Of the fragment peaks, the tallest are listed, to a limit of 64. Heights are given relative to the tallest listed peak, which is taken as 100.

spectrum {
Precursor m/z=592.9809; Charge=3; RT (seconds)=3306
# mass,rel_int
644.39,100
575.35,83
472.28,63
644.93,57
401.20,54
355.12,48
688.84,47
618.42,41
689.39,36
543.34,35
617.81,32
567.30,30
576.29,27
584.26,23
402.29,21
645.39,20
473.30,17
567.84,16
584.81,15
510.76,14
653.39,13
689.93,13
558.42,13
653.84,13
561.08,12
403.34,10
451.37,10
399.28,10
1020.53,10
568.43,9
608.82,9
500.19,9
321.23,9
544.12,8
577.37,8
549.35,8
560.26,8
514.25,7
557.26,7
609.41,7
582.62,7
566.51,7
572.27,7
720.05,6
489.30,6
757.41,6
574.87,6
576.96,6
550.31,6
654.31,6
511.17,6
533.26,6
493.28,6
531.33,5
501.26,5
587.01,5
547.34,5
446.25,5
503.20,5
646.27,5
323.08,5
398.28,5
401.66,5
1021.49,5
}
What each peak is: 401.20 [y3]; 472.28 [y4]; 543.34 [y5]; 644.39 [y6]; 757.41 [y7]; 644.93 [y12^2+]; 489.30 [b2]; 1020.53 [b7]; 510.76 [b7^2+]; 567.30 [b8^2+]; 617.81 [b9^2+]; 653.39 [b10^2+]; 688.84 [b11^2+]; 608.82 [b9-18^2+]; 558.42 [b3-18 or b8-18^2+]; 473.30 [y4 iso1]; 1021.49 [b7 iso1]
Rank 1: [+304.2071]-ALSEGEEITAAPER [99%]
Modifications: a TMTpro tag on the N-terminus | Monoisotopic mass: 1775.9226 Da | Matched intensity: 46% | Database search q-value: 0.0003 | Source protein: Cilia- and flagella-associated protein 410 (CFAP410, O43822) | Species: Homo sapiens | Order not shown by the fragments: A1-L2, S3-E7, P12-R14

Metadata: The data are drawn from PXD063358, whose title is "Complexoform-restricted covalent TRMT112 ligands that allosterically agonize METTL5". Taxonomy: Homo sapiens. Ramos cells treated with competitors (50 µM, 3 h) then alkyne probes (10 µM, 1 h); lysate click-conjugated to biotin-azide, streptavidin-enriched, on-bead trypsin digest, TMT labelled, fractionated; C18 nanoLC, Orbitrap MS3-based TMT quantification. The sample: strain: Ramos; material: cells; extract: streptavidin enrichment of probe-labelled proteins (protein-directed ABPP); method: TMT multiplex, MS3, Orbitrap; multiplexed conditions: DMSO or competitors FWG-1A, FWG-1B, FWG-2A, FWG-2B (50 µM, 3 h) followed by alkyne probes FWG-3A, FWG-3B, FWG-4A, FWG-4B (10 µM, 1 h); fraction: 03. Proteolytic enzyme: trypsin. How were the ions fragmented? By CID. MS2 resolution: low (0.5 m/z tolerance).